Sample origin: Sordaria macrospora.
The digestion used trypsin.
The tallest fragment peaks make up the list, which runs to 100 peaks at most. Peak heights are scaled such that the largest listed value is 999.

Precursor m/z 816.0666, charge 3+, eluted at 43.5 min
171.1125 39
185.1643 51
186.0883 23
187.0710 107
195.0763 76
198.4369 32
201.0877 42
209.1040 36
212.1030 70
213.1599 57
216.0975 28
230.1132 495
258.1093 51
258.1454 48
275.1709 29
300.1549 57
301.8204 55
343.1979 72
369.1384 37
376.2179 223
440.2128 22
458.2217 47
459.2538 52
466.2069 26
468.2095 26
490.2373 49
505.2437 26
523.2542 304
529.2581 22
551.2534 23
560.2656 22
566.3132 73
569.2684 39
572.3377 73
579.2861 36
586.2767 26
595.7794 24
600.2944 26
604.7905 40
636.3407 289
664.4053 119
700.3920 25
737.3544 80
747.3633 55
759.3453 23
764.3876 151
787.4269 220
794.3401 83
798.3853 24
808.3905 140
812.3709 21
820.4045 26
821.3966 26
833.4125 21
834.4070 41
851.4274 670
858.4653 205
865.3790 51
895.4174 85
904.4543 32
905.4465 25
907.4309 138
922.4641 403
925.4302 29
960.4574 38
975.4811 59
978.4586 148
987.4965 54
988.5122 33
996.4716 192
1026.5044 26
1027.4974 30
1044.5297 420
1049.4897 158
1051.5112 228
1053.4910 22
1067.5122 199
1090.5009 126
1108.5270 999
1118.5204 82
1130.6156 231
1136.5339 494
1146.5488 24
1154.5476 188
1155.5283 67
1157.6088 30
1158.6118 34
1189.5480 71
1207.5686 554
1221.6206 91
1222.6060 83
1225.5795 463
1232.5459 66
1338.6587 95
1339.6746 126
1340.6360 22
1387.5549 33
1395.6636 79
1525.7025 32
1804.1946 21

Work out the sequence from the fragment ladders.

Neutral mass 2445.178 Da (precursor m/z 816.0666, 3+).

y ladder from the C-terminus, baseline water + proton = 19.018:
y2 275.1709: +256.1531 = a gap that fits K + Q (order open)
y3 376.2179: +101.0470 = T
y4 523.2542: +147.0363 = M(+15.99)
y5 636.3407: +113.0865 = L/I
y6 764.3876: +128.0469 = Q
y7 851.4274: +87.0398 = S
y8 922.4641: +71.0367 = A
y9 1051.5112: +129.0471 = E
y10 1108.5270: +57.0158 = G
y11 1221.6206: +113.0936 = L/I
What is left from the last y ion to MH+: 1224.56 = a gap of unknown composition

b ions in order from the N-terminus, measured from a proton (1.007):
b2 230.1132: +229.1059 = a gap that fits Q + T (order open)
b3 343.1979: +113.0847 = L/I
b4 458.2217: +115.0238 = D
b5 529.2581: +71.0364 = A
b6 600.2944: +71.0363 = A
b7 737.3544: +137.0600 = H
b8 808.3905: +71.0361 = A
b9 895.4174: +87.0269 = S
b10 996.4716: +101.0542 = T
b11 1067.5122: +71.0406 = A
b12 1154.5476: +87.0354 = S
b13 1225.5795: +71.0319 = A
b14 1338.6587: +113.0792 = L/I
b15 1395.6636: +57.0049 = G

These steps get as far as (229.1059 Da)LDAAHASTASALGEASQLM[Oxidation]T(256.1531 Da), leaving the gaps open. L = Leu or Ile.

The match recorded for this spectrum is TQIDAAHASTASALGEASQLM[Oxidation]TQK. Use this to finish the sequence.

- TQ: calculated 229.106, observed 229.1059
- QK: calculated 256.154, observed 256.1531
Its calculated mass is 2445.181 Da, and the precursor gives 2445.178.

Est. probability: 99%
What each peak is: 171.1125 [int LG] | 187.0710 [int DA] | 201.0877 [int EA] | 209.1040 [int AH] | 212.1030 [b2-H2O+] | 216.0975 [int SQ] | 230.1132 [b2+] | 258.1093 [int DAA] | 258.1454 [y2-NH3+] | 275.1709 [y2+] | 300.1549 [int IDA] | 343.1979 [b3+] | 376.2179 [y3+] | 440.2128 [b4-H2O+] | 458.2217 [b4+] | 459.2538 [y4-CH4SO+] | 505.2437 [y4-H2O+] | 523.2542 [y4+] | 529.2581 [b5+] | 569.2684 [b12-NH3++] | 572.3377 [y5-CH4SO+] | 600.2944 [b6+] | 604.7905 [b13-NH3++] | 636.3407 [y5+] | 700.3920 [y6-CH4SO+] | 737.3544 [b7+] | 747.3633 [y6-NH3+] | 764.3876 [y6+] | 787.4269 [y7-CH4SO+] | 798.3853 [b17++] | 808.3905 [b8+] | 833.4125 [y7-H2O+] | 834.4070 [y7-NH3+] | 851.4274 [y7+] | 858.4653 [y8-CH4SO+] | 895.4174 [b9+] | 904.4543 [y8-H2O+] | 905.4465 [y8-NH3+] | 922.4641 [y8+] | 978.4586 [b10-H2O+] | 996.4716 [b10+] | 1044.5297 [y10-CH4SO+] | 1049.4897 [b11-H2O+] | 1051.5112 [y9+] | 1067.5122 [b11+] | 1090.5009 [y10-H2O+] | 1108.5270 [y10+] | 1136.5339 [b12-H2O+] | 1154.5476 [b12+] | 1157.6088 [y11-CH4SO+] | 1158.6118 [y11-CH4SO+ 13C] | 1207.5686 [b13-H2O+] | 1221.6206 [y11+] | 1225.5795 [b13+] | 1338.6587 [b14+] | 1395.6636 [b15+]